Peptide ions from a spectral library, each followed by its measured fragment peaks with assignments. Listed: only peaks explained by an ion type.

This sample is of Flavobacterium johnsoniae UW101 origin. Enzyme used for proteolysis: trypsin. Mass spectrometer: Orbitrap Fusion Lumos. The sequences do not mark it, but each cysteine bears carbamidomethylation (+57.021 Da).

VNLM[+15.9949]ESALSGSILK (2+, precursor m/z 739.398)
129.102	23	y1-H2O
214.118	95	b2
327.203	30	b3
517.335	37	y5
604.366	36	y6
717.447	30	y7
788.483	55	y8
875.518	91	y9
1004.558	100	y10
1087.599	34	y11-CH4SO
1151.591	65	y11
ID confidence: 99%

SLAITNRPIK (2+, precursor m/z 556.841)
129.102	4	y1-H2O
130.086	4	y1-NH3
147.112	8	y1
157.133	14	int LA-CO
173.128	99	a2
185.128	5	int LA
201.123	63	b2
272.160	52	b3
357.249	9	y3
364.724	4	y6^2
372.198	5	int TNR
385.244	2	b4
421.266	11	y7^2
447.778	2	y8-H2O^2
456.784	25	y8^2
485.282	2	int ITNR
513.324	3	y9^2
513.827	3	y9^2+i
627.392	19	y5
710.428	4	y6-H2O
711.414	8	y6-NH3
728.439	100	y6
756.433	5	b7
823.511	2	y7-H2O
824.499	5	y7-NH3
841.522	52	y7
894.548	4	y8-H2O
895.536	9	y8-NH3
912.559	91	y8
938.574	6	a9
966.568	5	b9
ID confidence: 99%

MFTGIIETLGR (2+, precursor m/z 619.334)
120.081	14	F immonium
175.119	5	y1
232.140	7	y2
243.134	4	int IE
251.121	66	a2
254.150	3	int TGI-H2O
272.161	10	int TGI
279.116	20	b2
345.224	5	y3
380.164	5	b3
419.175	8	b4-H2O
419.228	3	int FTGI
437.185	4	b4
446.273	17	y4
575.315	30	y5
688.399	65	y6
783.472	13	y7-H2O
801.484	19	y7
858.504	44	y8
941.540	4	y9-H2O
959.551	100	y9
1088.613	4	y10-H2O
1106.620	12	y10
ID confidence: 99%

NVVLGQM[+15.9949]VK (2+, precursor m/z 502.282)
129.102	3	y1-H2O
147.112	3	y1
185.164	6	int VL-CO
186.123	100	a2
213.159	3	int VL
214.118	47	b2
299.171	3	int LGQ
313.186	18	b3
333.122	4	int GQM[+15.9949]
393.216	7	y3
514.297	17	y5-CH4SO
578.295	33	y5
627.380	27	y6-CH4SO
691.378	35	y6
726.448	40	y7-CH4SO
790.446	44	y7
ID confidence: 99%